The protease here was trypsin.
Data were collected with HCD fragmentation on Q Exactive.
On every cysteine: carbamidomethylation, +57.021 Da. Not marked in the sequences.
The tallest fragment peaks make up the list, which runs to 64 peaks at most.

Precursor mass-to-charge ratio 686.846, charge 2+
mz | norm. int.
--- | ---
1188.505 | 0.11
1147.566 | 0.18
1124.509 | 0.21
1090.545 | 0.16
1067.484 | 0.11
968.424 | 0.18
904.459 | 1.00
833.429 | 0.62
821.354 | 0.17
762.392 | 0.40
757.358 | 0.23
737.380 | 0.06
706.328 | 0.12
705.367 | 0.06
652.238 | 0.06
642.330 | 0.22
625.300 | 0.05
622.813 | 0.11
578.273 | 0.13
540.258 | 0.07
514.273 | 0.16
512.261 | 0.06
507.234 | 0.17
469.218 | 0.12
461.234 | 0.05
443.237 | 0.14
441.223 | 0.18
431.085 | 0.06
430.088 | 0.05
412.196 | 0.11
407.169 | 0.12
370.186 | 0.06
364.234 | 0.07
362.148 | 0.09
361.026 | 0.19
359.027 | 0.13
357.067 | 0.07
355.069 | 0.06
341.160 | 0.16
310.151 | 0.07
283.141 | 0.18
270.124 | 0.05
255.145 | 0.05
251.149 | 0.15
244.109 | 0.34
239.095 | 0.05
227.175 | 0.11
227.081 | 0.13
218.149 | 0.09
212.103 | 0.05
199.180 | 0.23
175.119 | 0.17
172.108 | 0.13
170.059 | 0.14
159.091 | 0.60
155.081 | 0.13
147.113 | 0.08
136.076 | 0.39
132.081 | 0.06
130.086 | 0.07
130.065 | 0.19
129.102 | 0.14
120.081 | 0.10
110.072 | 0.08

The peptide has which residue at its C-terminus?
R, arginine.

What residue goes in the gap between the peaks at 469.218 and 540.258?
Between the peaks lies a gap of 71.040, matching alanine (A), for which the residue mass is 71.037.

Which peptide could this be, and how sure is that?
AGPGWAAGCTGVIR [0.99]

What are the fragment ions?
159.091 is Imm-W, 175.119 is y1+, 212.103 is internal-GPG, 255.145 is a4+, 283.141 is b4+, 341.160 is internal-PGW, 412.196 is internal-PGWA, 441.223 is a5+, 469.218 is b5+, 512.261 is a6+, 540.258 is b6+, 622.813 is y12++, 705.367 is y6+, 762.392 is y7+, 833.429 is y8+, 904.459 is y9+, 1090.545 is y10+, 1147.566 is y11+